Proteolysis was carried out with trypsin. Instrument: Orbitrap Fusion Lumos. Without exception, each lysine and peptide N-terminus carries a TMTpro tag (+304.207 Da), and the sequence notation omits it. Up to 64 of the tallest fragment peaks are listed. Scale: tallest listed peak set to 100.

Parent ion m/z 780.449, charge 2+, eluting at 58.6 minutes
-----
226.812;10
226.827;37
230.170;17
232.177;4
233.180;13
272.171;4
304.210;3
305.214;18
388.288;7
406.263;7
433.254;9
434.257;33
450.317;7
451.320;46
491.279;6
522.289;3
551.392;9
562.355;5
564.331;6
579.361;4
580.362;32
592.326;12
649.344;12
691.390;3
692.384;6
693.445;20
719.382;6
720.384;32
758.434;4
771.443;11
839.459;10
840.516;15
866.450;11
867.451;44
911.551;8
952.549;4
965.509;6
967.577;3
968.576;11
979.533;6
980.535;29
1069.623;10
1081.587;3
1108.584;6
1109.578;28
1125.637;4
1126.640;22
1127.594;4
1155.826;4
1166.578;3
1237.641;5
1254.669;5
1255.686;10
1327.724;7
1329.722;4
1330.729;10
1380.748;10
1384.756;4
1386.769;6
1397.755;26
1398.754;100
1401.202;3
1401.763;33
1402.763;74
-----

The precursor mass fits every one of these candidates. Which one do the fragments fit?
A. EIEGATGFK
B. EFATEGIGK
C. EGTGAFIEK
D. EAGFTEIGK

Candidate C. Match counts for b and y ions: 4 for A, 4 for B, 16 for C and 4 for D.

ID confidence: 99%
Matched peaks:
y1+ 451.320
y2+ 580.362
y3+ 693.445
y4+ 840.516
y5+ 911.551
y6+ 968.576
y7+ 1069.623
y8+ 1126.640
b1+ 434.257
b2+ 491.279
b3+ 592.326
b4+ 649.344
b5+ 720.384
b6+ 867.451
b7+ 980.535
b8+ 1109.578
y2-H2O+ 562.355
a1+ 406.263
a3+ 564.331
a5+ 692.384
a6+ 839.459
a8+ 1081.587
prec-H2O++ 771.443
cleaved tag 305.214